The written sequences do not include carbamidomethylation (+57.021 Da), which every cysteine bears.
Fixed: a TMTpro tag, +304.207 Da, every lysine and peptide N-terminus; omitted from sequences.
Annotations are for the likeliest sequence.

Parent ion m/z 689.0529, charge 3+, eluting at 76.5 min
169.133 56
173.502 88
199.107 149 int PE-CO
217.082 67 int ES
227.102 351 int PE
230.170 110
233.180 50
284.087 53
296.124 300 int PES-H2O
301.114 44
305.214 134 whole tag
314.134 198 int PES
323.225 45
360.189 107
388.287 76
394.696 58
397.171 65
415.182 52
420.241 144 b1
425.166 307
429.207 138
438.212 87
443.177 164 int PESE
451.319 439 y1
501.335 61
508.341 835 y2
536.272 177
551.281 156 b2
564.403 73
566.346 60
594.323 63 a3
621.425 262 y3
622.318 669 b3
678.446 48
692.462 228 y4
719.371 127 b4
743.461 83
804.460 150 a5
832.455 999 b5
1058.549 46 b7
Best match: DMAPLPESEVALGK - confident, 99%
Modifications: only the fixed ones | Chemical formula: C79[13C]14H155N17[15N]4O28S | Calculated monoisotopic mass: 2064.1422 Da | Share of listed intensity explained: 75% | Bonds covered: 10 of 13 | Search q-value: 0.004 | Protein: Microtubule-associated protein 4 (Map4, Q5M7W5) | Residues the ladder does not order: P6-E7, S8-V10

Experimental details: Species of origin: Rattus norvegicus. Sample details: material: whole brain. Digestion: trypsin. The peptide ions were fragmented by HCD; the mass spectrometer was Orbitrap Fusion.